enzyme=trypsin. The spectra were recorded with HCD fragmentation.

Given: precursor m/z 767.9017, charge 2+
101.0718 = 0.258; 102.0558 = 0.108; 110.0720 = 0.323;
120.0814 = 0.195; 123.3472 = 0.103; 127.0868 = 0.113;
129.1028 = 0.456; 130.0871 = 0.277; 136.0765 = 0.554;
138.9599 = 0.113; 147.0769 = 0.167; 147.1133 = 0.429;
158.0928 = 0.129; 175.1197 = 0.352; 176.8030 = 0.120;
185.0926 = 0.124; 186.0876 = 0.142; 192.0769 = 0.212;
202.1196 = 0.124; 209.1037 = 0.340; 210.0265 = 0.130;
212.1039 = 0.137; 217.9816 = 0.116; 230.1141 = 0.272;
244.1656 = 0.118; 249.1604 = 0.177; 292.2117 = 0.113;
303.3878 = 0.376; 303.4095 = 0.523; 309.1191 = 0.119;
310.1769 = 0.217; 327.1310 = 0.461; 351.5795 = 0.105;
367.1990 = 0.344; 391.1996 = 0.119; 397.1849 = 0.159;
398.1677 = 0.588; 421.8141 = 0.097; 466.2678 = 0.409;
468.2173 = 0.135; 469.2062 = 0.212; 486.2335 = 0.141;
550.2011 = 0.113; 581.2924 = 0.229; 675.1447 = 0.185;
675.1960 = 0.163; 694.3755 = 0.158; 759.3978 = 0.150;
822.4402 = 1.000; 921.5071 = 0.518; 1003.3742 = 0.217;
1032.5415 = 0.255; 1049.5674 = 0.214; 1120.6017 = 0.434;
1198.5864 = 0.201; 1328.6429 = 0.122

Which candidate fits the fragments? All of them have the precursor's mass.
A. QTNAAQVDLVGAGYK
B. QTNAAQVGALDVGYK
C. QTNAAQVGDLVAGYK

Choice B, QTNAAQVGALDVGYK.

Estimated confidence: confident, 99%
Assigned peaks:
101.0718,a1
129.1028,y1-H2O
130.0871,y1-NH3
136.0765,imm. Y
147.1133,y1
158.0928,int(NA-CO)
186.0876,int(NA)
202.1196,a2
212.1039,b2-H2O
230.1141,b2
310.1769,y2
327.1310,b3-NH3
367.1990,y3
397.1849,b4-H2O
398.1677,b4-NH3
466.2678,y4
468.2173,b5-H2O
469.2062,b5-NH3
486.2335,b5
581.2924,y5
694.3755,y6
822.4402,y8
921.5071,y9
1032.5415,y10-NH3
1049.5674,y10
1120.6017,y11